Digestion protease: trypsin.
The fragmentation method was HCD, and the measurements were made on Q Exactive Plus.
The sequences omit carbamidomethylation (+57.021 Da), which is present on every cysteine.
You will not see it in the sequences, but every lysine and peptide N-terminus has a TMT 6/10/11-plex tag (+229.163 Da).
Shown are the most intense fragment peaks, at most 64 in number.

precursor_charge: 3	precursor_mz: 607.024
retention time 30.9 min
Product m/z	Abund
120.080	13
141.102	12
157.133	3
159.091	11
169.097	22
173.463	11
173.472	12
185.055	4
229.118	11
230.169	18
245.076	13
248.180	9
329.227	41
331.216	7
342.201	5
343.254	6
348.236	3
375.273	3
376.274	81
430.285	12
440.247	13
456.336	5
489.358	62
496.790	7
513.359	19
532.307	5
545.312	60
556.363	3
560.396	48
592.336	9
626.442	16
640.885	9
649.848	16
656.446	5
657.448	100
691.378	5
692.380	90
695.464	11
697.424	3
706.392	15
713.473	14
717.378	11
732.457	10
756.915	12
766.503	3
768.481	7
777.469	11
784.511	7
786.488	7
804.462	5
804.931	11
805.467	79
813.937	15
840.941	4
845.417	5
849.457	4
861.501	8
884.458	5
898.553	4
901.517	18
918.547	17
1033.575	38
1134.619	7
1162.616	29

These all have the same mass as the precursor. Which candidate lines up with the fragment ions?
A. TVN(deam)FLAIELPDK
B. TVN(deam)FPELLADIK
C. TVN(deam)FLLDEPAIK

Option C.

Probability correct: 0.99
Ions assigned:
376.274,y(1)
489.358,y(2)
560.396,y(3)
657.448,y(4)
329.227,y(4)²⁺
786.488,y(5)
901.517,y(6)
331.216,b(1)
430.285,b(2)
545.312,b(3)
692.380,b(4)
805.467,b(5)
918.547,b(6)
1033.575,b(7)
1162.616,b(8)
768.481,y(5)-H2O
777.469,a(5)
1134.619,a(8)
141.102,PA-CO internal
169.097,PA internal
229.118,LD internal
245.076,DE internal
342.201,LLD internal
120.080,Imm-F
230.169,cleaved tag